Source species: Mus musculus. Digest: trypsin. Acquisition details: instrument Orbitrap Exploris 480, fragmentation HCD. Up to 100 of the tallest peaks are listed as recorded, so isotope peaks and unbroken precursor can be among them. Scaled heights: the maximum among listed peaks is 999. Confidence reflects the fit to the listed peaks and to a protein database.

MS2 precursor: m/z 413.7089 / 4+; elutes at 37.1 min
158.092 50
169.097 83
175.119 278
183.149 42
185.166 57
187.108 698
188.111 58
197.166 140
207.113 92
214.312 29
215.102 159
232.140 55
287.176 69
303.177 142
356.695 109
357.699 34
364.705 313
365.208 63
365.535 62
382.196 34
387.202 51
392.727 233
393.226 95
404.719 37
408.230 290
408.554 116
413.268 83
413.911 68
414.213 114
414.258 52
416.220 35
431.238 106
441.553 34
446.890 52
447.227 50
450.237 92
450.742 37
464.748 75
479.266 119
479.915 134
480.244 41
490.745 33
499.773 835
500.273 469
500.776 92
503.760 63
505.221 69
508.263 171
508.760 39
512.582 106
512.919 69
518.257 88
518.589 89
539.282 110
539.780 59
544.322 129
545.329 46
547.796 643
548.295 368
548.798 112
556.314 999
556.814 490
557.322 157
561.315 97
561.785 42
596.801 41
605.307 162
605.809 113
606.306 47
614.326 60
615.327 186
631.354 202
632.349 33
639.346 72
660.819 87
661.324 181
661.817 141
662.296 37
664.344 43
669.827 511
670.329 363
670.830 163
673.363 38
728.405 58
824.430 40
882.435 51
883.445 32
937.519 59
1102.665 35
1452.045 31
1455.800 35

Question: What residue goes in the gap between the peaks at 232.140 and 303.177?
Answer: The residue mass of alanine (A) is 71.037, which matches the gap of 71.037.

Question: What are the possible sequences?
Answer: VDVEDHRQELQAGR
Match confidence: 99%

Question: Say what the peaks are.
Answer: a2 = 187.11; y9 2+ = 547.80; y11 2+ = 669.83; y9 2+ isotope = 548.30; y11 2+ isotope = 670.33; y1 = 175.12; y11-NH3 2+ = 661.32; y11 2+ 2nd isotope = 670.83; y10 2+ = 605.31; b2 = 215.10; y3 = 303.18; y12 3+ = 479.92; y5 = 544.32; y8 2+ = 479.27; int RQE = 414.21; y10 2+ isotope = 605.81; y9 2+ 2nd isotope = 548.80; y9-NH3 2+ = 539.28; y4 = 431.24; y13 3+ isotope = 518.59; y13 3+ = 518.26; y11-H2O 2+ = 660.82; y9 3+ = 365.54; y9-NH3 2+ isotope = 539.78; a2 isotope = 188.11; y2 = 232.14; y11 3+ = 446.89; y1-NH3 = 158.09; y11 3+ isotope = 447.23; y10 2+ 2nd isotope = 606.31; y5 isotope = 545.33; y10-NH3 2+ = 596.80; y6 = 673.36